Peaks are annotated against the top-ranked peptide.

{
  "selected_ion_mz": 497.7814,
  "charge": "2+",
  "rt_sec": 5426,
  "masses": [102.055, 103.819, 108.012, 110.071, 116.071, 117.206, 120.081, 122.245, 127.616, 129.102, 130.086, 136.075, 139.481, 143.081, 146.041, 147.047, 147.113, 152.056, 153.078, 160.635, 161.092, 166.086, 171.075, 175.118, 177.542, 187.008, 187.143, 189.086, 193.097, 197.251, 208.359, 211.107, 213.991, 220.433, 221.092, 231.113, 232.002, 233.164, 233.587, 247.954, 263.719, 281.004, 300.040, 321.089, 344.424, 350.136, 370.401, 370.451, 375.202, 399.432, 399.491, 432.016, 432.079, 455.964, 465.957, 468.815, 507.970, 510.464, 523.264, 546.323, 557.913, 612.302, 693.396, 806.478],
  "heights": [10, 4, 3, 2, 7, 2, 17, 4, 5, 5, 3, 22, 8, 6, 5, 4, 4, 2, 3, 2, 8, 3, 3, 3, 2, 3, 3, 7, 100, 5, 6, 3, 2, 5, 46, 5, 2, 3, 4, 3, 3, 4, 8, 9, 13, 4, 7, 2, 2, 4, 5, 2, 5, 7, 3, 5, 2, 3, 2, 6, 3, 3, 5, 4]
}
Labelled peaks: immonium F at 120.081 | y1-H2O at 129.102 | y1-NH3 at 130.086 | y1 at 147.113 | a2 at 161.092 | b2-H2O at 171.075 | b2 at 189.086 | y5 at 546.323 | y6 at 693.396 | y7 at 806.478
Match: STLFNALTK
Assignment confidence: 0.90
Mods: none
Elemental formula: C45H75N11O14
Calculated mass: 993.5495 Da
Explained intensity: 14%
Bond coverage: 4 of 8
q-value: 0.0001
Observed mass: 993.548 Da
Order not fixed by the main ion series: S1-T2, N5-T8

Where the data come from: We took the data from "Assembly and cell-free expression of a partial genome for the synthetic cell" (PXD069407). Proteolysis was carried out with trypsin. The peptides were measured on Q Exactive.